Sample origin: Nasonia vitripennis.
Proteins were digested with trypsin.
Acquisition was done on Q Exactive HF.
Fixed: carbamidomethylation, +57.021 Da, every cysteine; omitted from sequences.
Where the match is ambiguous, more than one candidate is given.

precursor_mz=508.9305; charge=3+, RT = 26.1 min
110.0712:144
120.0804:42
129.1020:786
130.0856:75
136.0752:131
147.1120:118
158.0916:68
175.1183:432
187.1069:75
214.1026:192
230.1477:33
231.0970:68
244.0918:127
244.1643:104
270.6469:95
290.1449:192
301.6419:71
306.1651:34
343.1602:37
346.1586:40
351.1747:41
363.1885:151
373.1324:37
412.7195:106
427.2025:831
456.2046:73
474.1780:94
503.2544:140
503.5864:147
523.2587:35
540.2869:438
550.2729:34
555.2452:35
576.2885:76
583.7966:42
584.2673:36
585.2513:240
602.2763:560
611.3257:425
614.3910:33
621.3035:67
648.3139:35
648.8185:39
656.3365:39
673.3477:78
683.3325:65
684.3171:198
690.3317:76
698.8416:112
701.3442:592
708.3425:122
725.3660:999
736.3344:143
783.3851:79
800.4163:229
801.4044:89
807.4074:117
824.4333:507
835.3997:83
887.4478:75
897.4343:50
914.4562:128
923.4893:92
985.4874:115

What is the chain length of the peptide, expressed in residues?
13 residues long.

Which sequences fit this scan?
KTENEVVNALHDR
Match confidence: 99%

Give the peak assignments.
175.1183: y(1), 290.1449: y(2), 427.2025: y(3), 214.1026: y(3)^2+, 540.2869: y(4), 270.6469: y(4)^2+, 611.3257: y(5), 306.1651: y(5)^2+, 725.3660: y(6), 363.1885: y(6)^2+, 824.4333: y(7), 412.7195: y(7)^2+, 583.7966: y(10)^2+, 648.3139: y(11)^2+, 698.8416: y(12)^2+, 230.1477: b(2), 602.2763: b(5), 301.6419: b(5)^2+, 701.3442: b(6), 351.1747: b(6)^2+, 800.4163: b(7), 914.4562: b(8), 985.4874: b(9), 158.0916: y(1)-NH3, 523.2587: y(4)-NH3, 708.3425: y(6)-NH3, 807.4074: y(7)-NH3, 690.3317: y(12)-NH3^2+, 456.2046: b(4)-NH3, 584.2673: b(5)-H2O, 585.2513: b(5)-NH3, 683.3325: b(6)-H2O, 684.3171: b(6)-NH3, 783.3851: b(7)-NH3, 897.4343: b(8)-NH3, 673.3477: a(6), 503.2544: p-NH3^3+, 231.0970: internal TE, 244.0918: internal EN, 343.1602: internal NEV, 373.1324: internal ENE, 474.1780: internal TENE, 110.0712: imm. H, 503.5864: p-NH3^3+ isotope, 648.8185: y(11)^2+ isotope

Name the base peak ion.
m/z 725.3660 is labelled y(6), which refers to the last 6 residues (NALHDR), charge 1+.

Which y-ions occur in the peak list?
y1, y2, y3, y4, y5, y6, y7, y10, y11 and y12.

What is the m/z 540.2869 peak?
It is y(4) at m/z 540.2869: the last 4 residues (LHDR), charge 1+.